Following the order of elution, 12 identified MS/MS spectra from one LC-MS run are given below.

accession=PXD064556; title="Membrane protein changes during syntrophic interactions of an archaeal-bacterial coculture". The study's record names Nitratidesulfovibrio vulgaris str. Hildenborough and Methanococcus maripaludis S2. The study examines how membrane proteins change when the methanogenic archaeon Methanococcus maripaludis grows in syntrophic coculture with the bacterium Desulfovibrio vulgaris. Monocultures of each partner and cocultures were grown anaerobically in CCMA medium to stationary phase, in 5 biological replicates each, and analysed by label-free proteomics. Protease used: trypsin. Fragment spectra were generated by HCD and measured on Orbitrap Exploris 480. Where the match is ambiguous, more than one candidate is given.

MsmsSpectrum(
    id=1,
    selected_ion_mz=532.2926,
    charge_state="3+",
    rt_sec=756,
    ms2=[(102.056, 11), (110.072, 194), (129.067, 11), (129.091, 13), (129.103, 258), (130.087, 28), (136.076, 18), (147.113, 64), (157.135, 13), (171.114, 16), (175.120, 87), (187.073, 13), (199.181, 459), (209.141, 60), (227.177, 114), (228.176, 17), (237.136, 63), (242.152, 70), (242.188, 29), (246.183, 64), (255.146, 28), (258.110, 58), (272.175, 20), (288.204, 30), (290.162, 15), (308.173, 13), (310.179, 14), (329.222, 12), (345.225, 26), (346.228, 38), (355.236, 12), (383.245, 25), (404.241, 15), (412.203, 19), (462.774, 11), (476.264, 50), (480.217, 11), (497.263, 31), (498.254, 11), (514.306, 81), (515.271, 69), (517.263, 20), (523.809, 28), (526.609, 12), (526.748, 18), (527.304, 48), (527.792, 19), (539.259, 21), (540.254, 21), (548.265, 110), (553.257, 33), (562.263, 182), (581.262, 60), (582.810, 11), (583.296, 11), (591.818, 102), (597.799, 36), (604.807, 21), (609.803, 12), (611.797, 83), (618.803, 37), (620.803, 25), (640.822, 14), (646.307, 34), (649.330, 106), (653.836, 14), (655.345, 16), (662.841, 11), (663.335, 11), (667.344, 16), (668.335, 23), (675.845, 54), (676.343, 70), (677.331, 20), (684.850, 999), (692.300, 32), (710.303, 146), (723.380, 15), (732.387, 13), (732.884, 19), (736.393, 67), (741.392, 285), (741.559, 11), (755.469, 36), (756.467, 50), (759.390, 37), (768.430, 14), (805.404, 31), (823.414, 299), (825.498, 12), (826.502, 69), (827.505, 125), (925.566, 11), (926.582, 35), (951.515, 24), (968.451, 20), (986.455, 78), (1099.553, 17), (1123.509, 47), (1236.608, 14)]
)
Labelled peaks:
147.11 y1
246.18 y2
383.25 y3
462.77 y8++
591.82 y10++
649.33 y11++
684.85 y12++
741.39 y13++
227.18 b2
129.10 y1-H2O
130.09 y1-NH3
582.81 y10-H2O++
640.82 y11-NH3++
675.85 y12-H2O++
676.34 y12-NH3++
732.39 y13-H2O++
732.88 y13-NH3++
199.18 a2
187.07 internal AD
209.14 internal HV-CO
237.14 internal HV
102.06 E immonium
110.07 H immonium
Interpretation: IIADEERLNGTHVK (prob. 0.99)
Probably mixed in: GAIIETEM[Oxidation]GK/2 at m/z 532.77, with b2 129.07, b3 242.15, b4 355.24, y4 480.22, y5 581.26, y6 710.30

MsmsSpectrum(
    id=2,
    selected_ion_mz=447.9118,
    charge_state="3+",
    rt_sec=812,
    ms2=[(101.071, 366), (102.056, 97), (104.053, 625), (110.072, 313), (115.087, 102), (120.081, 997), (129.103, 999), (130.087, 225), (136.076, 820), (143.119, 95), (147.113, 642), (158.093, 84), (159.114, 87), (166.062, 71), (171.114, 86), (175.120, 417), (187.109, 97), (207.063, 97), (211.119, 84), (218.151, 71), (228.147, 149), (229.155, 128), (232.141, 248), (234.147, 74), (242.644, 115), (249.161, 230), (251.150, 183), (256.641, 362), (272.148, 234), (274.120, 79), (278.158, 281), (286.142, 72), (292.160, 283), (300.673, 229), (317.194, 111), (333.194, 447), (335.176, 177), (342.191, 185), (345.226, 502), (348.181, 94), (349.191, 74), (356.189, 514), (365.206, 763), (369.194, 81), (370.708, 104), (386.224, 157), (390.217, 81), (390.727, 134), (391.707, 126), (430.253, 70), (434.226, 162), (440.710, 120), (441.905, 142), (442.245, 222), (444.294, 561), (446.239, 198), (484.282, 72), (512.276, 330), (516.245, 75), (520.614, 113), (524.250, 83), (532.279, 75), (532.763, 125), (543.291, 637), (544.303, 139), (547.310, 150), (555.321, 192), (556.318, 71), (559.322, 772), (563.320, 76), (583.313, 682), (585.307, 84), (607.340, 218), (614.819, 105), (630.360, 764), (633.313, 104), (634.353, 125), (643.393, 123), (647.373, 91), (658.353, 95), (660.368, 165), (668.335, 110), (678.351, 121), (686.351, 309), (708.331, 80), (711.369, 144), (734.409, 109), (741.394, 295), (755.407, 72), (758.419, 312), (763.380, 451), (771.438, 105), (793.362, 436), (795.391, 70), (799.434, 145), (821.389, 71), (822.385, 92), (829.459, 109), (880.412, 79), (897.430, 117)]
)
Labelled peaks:
175.12 y1
317.19 y3
446.24 y4
543.29 y5
272.15 y5++
614.82 y11++
585.31 b5
686.35 b6
799.43 b7
158.09 y1-NH3
668.34 b6-H2O
391.71 b7-NH3++
658.35 a6
771.44 a7
441.91 p-H2O+++
102.06 E immonium
Interpretation: LAERDTLPEAAR (prob. 0.90)
Probably mixed in: ARHFAQADVLGR/3 at m/z 447.58, with b2 228.15, y2 232.14, y3 345.23, b3 365.21, y4 444.29, b4 512.28, y5 559.32, b5 583.31, y6 630.36, b6 711.37, y7 758.42, y8 829.46, b8 897.43

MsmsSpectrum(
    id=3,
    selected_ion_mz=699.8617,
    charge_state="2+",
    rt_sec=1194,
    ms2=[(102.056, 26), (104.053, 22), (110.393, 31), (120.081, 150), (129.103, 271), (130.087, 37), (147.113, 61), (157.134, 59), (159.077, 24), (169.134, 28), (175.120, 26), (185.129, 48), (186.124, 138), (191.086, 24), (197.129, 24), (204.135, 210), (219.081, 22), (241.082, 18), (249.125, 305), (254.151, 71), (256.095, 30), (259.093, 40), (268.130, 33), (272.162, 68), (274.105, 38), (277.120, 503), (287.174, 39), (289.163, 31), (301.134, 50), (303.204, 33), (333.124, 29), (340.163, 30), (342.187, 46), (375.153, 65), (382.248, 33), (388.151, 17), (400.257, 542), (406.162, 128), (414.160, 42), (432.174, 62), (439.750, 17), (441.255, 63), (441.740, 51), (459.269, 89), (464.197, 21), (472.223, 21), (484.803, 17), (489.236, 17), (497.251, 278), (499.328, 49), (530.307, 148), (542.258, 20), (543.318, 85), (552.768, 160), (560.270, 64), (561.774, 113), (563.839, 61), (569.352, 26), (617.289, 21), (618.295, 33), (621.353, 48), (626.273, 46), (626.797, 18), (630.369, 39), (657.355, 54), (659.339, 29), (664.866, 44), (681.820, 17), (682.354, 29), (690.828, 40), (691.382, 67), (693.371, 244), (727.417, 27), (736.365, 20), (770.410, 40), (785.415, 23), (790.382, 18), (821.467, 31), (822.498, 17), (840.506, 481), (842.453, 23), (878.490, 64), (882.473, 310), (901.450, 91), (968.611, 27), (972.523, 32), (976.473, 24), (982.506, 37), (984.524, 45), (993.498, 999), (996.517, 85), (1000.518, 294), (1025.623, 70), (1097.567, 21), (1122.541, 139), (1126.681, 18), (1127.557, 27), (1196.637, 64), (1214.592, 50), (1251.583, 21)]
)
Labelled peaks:
147.11 y1
543.32 y5
657.36 y6
785.42 y7
882.47 y8
441.74 y8++
996.52 y9
1127.56 y10
1214.59 y11
185.13 b2
272.16 b3
129.10 y1-H2O
130.09 y1-NH3
254.15 b3-H2O
157.13 a2
104.05 M immonium
Interpretation: ALSMNPQNPDAIK (prob. 0.90)

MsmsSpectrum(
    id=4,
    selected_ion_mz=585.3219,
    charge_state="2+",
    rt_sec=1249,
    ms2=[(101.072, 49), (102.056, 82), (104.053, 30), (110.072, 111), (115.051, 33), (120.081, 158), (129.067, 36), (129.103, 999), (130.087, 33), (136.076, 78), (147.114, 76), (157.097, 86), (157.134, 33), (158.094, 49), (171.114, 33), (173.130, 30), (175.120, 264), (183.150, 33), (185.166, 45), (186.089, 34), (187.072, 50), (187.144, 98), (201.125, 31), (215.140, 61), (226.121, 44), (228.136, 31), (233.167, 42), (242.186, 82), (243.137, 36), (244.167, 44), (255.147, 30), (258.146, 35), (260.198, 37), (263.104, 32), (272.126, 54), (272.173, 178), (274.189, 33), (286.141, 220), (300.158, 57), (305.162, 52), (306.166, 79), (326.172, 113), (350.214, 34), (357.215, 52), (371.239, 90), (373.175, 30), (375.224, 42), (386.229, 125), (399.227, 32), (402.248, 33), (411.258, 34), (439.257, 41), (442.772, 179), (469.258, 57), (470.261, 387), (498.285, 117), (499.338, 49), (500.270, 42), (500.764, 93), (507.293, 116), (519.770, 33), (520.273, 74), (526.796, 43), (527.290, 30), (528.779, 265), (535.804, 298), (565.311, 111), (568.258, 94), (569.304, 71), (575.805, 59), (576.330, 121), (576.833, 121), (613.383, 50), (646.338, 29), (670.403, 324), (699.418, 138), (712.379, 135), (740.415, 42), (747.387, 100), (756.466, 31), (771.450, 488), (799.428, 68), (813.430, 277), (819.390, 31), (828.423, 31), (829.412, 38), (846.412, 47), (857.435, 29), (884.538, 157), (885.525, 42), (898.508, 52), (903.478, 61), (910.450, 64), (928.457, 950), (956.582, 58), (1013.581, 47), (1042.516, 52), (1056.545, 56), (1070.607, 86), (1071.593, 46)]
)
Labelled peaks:
175.12 y1
402.25 y3
565.31 y4
712.38 y5
813.43 y6
928.46 y7
1056.55 y8
528.78 y8++
242.19 b2
357.22 b3
158.09 y1-NH3
910.45 y7-H2O
519.77 y8-H2O++
120.08 F immonium
136.08 Y immonium
Interpretation: LKDTFYNIR (prob. 0.99)

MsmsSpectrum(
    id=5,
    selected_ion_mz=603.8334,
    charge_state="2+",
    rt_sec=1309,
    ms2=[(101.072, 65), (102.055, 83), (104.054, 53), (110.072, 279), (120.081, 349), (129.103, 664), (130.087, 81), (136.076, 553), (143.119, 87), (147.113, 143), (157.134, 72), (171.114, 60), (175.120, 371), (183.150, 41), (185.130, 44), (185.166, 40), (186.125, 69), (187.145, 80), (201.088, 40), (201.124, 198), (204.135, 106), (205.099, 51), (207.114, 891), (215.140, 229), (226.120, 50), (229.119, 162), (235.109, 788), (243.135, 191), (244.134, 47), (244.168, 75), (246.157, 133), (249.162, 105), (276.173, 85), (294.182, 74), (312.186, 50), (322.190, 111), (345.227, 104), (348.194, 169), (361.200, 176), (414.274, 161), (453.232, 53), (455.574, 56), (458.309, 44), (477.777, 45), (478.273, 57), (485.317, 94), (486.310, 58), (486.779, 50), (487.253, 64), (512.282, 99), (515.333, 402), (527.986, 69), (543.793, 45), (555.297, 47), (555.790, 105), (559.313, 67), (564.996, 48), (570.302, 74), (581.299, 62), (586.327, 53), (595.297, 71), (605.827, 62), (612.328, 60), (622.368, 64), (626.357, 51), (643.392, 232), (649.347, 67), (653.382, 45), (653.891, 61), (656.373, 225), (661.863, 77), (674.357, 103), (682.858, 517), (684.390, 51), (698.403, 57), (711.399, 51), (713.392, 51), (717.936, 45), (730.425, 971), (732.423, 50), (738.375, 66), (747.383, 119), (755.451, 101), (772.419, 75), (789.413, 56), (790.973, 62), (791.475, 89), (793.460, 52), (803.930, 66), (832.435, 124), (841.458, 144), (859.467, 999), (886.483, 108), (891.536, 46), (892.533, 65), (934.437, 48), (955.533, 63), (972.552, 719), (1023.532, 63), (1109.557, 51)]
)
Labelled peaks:
175.12 y1
246.16 y2
345.23 y3
458.31 y4
515.33 y5
643.39 y6
730.43 y7
859.47 y8
972.55 y9
486.78 y9++
235.11 b2
348.19 b3
713.39 y7-NH3
841.46 y8-H2O
955.53 y9-NH3
477.78 y9-H2O++
207.11 a2
143.12 internal GL-CO
171.11 internal GL
215.14 internal LE-CO
243.14 internal LE
101.07 Q immonium
102.06 E immonium
136.08 Y immonium
Interpretation: AYLESQGLVAR (prob. 0.99)
Probably mixed in: ALHMVPLAEAR/2 at m/z 604.34, with b2 185.13, b3 322.19, b4 453.23, y6 656.37, y8 886.48

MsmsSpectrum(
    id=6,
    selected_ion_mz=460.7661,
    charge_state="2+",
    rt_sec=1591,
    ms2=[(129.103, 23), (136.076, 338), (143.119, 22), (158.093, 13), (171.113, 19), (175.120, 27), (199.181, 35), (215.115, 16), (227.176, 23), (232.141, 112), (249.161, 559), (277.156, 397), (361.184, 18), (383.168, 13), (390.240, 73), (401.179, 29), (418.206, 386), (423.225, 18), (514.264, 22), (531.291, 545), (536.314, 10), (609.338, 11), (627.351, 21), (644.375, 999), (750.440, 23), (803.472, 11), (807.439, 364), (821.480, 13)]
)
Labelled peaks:
175.12 y1
232.14 y2
361.18 y3
418.21 y4
531.29 y5
644.38 y6
807.44 y7
277.16 b2
390.24 b3
158.09 y1-NH3
215.12 y2-NH3
401.18 y4-NH3
514.26 y5-NH3
627.35 y6-NH3
249.16 a2
199.18 internal LL-CO
227.18 internal LL
136.08 Y immonium
Interpretation: IYLLGEGR (prob. 0.99)
Probably mixed in: VATLIFEK/2 at m/z 460.78, with b2 171.11, y3 423.23, y4 536.31, y6 750.44, y7 821.48

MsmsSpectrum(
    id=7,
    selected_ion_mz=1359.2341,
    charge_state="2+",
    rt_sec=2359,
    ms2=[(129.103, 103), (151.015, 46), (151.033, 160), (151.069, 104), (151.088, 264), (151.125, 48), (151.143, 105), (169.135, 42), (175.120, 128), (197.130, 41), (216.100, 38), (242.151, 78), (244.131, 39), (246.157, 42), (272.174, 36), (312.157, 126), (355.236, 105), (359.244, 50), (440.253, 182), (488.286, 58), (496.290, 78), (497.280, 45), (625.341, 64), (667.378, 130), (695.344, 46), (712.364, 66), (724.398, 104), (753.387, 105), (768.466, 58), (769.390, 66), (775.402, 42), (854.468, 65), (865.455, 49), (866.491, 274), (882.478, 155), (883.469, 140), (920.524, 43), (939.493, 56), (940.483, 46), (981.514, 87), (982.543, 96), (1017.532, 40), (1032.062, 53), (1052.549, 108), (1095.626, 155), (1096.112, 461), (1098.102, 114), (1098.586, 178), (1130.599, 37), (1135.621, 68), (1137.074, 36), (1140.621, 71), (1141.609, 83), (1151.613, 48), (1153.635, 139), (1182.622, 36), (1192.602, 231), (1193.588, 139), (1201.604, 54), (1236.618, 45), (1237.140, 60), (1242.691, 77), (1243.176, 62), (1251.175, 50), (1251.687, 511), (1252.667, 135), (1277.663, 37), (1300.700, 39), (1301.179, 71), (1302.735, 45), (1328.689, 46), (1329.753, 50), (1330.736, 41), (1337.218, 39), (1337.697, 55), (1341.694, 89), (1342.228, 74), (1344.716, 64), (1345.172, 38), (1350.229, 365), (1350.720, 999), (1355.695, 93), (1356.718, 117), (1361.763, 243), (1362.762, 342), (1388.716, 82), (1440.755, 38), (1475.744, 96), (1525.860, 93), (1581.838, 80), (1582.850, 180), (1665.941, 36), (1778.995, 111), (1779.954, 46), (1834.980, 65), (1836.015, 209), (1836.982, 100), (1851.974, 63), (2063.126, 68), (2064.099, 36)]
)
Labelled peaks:
175.12 y1
246.16 y2
359.24 y3
488.29 y4
625.34 y5
753.39 y6
866.49 y7
981.51 y8
1052.55 y9
1151.61 y10
1361.76 y12
1581.84 y14
1834.98 y17
1095.63 y21++
1251.18 y24++
216.10 b2
712.36 b7
769.39 b8
882.48 b9
939.49 b10
1135.62 b12
1355.70 b14
982.54 b20++
1344.72 y12-NH3
695.34 b7-NH3
865.46 b9-NH3
1337.70 b14-H2O
1350.23 p-NH3++
312.16 internal PVD
440.25 internal PVDK
1251.69 y24++ isotope
1350.72 p-NH3++ isotope
1362.76 y12 isotope
1582.85 y14 isotope
Interpretation: NTPVDKGGIGPVGYPLVADIQHELAR as its M+1 isotope (prob. 0.90)

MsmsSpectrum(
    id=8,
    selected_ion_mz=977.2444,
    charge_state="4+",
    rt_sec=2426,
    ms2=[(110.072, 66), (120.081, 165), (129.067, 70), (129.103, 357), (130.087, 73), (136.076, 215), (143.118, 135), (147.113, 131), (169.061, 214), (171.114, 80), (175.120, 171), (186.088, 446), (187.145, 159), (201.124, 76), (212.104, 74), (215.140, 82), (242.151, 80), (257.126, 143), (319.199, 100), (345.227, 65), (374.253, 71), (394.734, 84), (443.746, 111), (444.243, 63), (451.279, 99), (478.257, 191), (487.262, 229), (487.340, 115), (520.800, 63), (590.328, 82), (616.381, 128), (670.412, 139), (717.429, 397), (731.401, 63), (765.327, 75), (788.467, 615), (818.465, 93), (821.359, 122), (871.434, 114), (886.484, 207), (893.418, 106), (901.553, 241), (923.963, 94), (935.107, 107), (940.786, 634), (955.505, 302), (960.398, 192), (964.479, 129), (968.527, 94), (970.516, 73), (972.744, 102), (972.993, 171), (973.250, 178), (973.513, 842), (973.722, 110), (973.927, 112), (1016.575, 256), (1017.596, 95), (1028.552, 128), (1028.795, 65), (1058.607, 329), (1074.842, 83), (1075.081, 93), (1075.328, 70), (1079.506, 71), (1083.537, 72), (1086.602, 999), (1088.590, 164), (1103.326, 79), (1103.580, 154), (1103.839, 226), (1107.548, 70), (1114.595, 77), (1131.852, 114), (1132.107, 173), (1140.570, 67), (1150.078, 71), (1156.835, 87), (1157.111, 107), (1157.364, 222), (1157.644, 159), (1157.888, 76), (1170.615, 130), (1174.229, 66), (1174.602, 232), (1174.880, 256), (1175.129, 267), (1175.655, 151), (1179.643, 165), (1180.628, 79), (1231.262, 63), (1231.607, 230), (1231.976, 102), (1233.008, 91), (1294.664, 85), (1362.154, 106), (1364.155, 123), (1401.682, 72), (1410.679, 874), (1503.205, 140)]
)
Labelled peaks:
175.12 y1
374.25 y3
487.34 y4
616.38 y5
717.43 y6
788.47 y7
394.73 y7++
901.55 y8
451.28 y8++
1016.58 y9
1179.64 y10
590.33 y10++
1294.66 y11
871.43 y15++
964.48 y17++
1150.08 y20++
1231.61 y21++
1362.15 y24++
1410.68 y25++
940.79 y25+++
1079.51 y29+++
670.41 b6
886.48 b8
443.75 b8++
973.51 b9
487.26 b9++
1086.60 b10
1364.16 b25++
1503.21 b27++
1401.68 y25-H2O++
955.51 b9-H2O
478.26 b9-H2O++
1058.61 a10
972.74 p-H2O++++
972.99 p-NH3++++
143.12 internal GL-CO
171.11 internal GL
201.12 internal SI
212.10 internal PGG
120.08 F immonium
136.08 Y immonium
973.25 p-NH3++++ isotope
Interpretation: IRVGLMTDSIPGGFYNEKGEWGGFDYDIATEIAKR (prob. 0.99)

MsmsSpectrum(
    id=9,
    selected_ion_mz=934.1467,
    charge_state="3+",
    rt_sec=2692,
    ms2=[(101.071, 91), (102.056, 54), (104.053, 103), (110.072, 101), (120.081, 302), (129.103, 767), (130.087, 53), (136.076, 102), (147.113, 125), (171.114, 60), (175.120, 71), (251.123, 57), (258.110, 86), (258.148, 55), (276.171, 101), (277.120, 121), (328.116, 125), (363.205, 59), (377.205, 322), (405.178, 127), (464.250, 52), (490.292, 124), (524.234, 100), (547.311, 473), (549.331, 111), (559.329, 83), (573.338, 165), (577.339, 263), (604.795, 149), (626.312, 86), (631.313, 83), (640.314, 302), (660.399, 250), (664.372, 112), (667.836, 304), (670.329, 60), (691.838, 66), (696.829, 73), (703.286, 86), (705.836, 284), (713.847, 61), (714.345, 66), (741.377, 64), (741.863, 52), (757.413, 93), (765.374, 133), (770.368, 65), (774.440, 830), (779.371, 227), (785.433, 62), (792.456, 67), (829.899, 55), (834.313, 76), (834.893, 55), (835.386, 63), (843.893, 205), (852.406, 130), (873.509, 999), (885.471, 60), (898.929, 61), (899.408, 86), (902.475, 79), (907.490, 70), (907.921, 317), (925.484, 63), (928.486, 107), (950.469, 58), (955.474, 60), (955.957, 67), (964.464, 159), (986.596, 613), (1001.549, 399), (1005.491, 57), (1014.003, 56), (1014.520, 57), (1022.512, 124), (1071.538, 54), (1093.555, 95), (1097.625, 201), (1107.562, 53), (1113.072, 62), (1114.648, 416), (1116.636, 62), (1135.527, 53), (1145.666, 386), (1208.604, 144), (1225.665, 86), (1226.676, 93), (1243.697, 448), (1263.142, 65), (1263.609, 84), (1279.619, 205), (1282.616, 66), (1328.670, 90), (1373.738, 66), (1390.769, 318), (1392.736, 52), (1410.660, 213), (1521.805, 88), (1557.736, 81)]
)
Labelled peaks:
147.11 y1
377.21 y3
490.29 y4
547.31 y5
660.40 y6
774.44 y7
873.51 y8
986.60 y9
1114.65 y10
1243.70 y11
1390.77 y12
1521.81 y13
276.17 b2
363.21 b3
464.25 b4
577.34 b5
664.37 b6
792.46 b7
907.49 b8
1022.51 b9
1093.56 b10
604.80 b11++
1279.62 b12
640.31 b12++
1410.66 b13
705.84 b13++
1557.74 b14
779.37 b14++
843.89 b15++
907.92 b16++
964.46 b17++
1014.00 b18++
1263.14 b23++
129.10 y1-H2O
130.09 y1-NH3
258.15 y2-H2O
757.41 y7-NH3
1097.63 y10-NH3
1226.68 y11-NH3
1373.74 y12-NH3
559.33 b5-H2O
1005.49 b9-NH3
631.31 b12-H2O++
696.83 b13-H2O++
770.37 b14-H2O++
834.89 b15-H2O++
835.39 b15-NH3++
898.93 b16-H2O++
899.41 b16-NH3++
955.96 b17-NH3++
171.11 internal LG
258.11 internal EQ
277.12 internal FE
405.18 internal FEQ
101.07 Q immonium
102.06 E immonium
104.05 M immonium
120.08 F immonium
Interpretation: KFSTISKDDADAMFEQLVNLGLTEK (prob. 0.99)

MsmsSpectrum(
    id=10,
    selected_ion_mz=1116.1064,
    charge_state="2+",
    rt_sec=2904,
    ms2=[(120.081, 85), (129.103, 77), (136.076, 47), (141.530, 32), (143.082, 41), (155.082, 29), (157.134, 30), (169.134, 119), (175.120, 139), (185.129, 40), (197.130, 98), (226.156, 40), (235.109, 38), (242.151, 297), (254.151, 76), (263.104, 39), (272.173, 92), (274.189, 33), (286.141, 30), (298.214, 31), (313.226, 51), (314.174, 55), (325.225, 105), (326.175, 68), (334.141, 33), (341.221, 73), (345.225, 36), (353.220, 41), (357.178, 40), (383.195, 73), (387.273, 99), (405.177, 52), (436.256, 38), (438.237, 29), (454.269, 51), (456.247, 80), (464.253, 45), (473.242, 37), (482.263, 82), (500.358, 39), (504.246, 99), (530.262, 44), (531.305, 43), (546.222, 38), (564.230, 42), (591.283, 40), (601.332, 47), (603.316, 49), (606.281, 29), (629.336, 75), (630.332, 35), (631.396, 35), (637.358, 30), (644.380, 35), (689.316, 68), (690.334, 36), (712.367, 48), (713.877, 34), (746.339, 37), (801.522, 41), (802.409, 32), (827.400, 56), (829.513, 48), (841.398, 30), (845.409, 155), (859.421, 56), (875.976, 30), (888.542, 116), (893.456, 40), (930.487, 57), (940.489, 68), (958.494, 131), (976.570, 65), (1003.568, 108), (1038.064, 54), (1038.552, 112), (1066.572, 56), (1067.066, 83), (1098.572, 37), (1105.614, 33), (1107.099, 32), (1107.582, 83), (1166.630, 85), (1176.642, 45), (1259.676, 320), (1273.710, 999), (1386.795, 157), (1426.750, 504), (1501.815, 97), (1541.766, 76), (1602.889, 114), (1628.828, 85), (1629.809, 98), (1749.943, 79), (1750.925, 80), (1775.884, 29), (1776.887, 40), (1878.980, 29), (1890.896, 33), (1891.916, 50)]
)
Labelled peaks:
175.12 y1
274.19 y2
345.23 y3
531.31 y4
829.51 y7
976.57 y8
1105.61 y9
1273.71 y11
637.36 y11++
1386.80 y12
1501.82 y13
1602.89 y14
1749.94 y15
1878.98 y16
1038.06 y18++
1066.57 y19++
254.15 b3
353.22 b4
482.26 b5
629.34 b6
845.41 b8
958.49 b9
464.25 b5-H2O
712.37 b7-H2O
827.40 b8-H2O
940.49 b9-H2O
129.10 a2
226.16 a3
325.23 a4
454.27 a5
1107.10 p-H2O++
1107.58 p-NH3++
155.08 internal GP
169.13 internal PV-CO
197.13 internal PV
326.18 internal PVE
334.14 internal EFG
383.20 internal GPVE
405.18 internal AEFG
473.24 internal PVEF
630.33 internal PAEFGK
689.32 internal PVEFTD
120.08 F immonium
1067.07 y19++ isotope
Interpretation: VGPVEFTDIPAEFGKLWAVR (prob. 0.99)
Probably mixed in: AAVVDFSDPYYDSGLMILVR/2 at m/z 1116.06, with b2 143.08, b3 242.15, b4 341.22, y3 387.27, b5 456.25, y4 500.36, b6 603.32, y5 631.40, y8 888.54, y9 1003.57, y10 1166.63, y12 1426.75, y13 1541.77, y15 1775.88, y16 1890.90

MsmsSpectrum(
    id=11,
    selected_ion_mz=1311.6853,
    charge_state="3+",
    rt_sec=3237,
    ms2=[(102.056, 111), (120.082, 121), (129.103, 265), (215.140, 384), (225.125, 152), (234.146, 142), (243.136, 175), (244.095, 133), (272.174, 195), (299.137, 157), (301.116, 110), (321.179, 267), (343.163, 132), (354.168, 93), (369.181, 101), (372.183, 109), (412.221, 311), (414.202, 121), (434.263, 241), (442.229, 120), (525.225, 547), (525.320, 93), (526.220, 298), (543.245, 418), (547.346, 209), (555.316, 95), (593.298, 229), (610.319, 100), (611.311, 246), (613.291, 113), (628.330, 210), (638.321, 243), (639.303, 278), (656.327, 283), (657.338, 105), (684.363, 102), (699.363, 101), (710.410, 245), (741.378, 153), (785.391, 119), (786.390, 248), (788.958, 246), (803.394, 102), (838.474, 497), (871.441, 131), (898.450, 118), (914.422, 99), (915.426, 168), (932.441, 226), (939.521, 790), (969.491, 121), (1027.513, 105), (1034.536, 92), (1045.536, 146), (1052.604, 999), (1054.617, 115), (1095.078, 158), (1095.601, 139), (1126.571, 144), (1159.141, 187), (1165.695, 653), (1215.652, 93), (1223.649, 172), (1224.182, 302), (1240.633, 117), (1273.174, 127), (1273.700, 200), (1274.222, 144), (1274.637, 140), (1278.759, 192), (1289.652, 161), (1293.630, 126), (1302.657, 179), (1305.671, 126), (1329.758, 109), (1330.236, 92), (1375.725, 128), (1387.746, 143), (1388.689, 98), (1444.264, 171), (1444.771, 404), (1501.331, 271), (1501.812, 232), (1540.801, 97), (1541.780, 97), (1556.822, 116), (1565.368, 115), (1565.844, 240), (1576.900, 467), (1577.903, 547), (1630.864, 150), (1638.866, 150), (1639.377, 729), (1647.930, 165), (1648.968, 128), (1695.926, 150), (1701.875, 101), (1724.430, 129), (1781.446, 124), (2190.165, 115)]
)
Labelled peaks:
234.15 y2
321.18 y3
434.26 y4
547.35 y5
710.41 y6
838.47 y8
939.52 y9
1052.60 y10
1165.70 y11
1278.76 y12
1576.90 y15
788.96 y15++
1647.93 y16
1095.08 y21++
1159.14 y22++
1223.65 y23++
1273.17 y24++
1329.76 y25++
1444.26 y27++
1638.87 y30++
243.14 b2
372.18 b3
543.25 b5
656.33 b6
803.39 b7
932.44 b8
1045.54 b9
129.10 y1-H2O
1556.82 y29-NH3++
225.13 b2-H2O
354.17 b3-H2O
525.23 b5-H2O
526.22 b5-NH3
638.32 b6-H2O
639.30 b6-NH3
785.39 b7-H2O
914.42 b8-H2O
915.43 b8-NH3
1027.51 b9-H2O
102.06 a1
215.14 a2
628.33 a6
1305.67 p-NH3+++
244.10 internal EN
299.14 internal PSN
301.12 internal ENG
343.16 internal IND
412.22 internal PSNL
414.20 internal LENG
442.23 internal NDLV
120.08 F immonium
786.39 b7-H2O isotope
1444.77 y27++ isotope
1577.90 y15 isotope
1639.38 y30++ isotope
Interpretation: ELENGIFEINDLVEKPTVEDAPSNLIITGAYLLSSK as its M+1 isotope (prob. 0.90)

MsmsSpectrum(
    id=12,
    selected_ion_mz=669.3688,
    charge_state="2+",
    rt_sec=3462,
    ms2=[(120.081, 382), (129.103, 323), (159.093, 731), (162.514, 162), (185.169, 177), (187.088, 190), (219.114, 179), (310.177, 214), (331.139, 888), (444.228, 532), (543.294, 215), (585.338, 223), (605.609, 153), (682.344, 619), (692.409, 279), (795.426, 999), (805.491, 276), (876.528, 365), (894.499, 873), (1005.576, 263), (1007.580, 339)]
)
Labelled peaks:
310.18 y2
682.34 y6
795.43 y7
894.50 y8
1007.58 y9
331.14 b3
444.23 b4
543.29 b5
129.10 y1-H2O
159.09 W immonium
Interpretation: SGWLVIGSLDYK (prob. 0.90)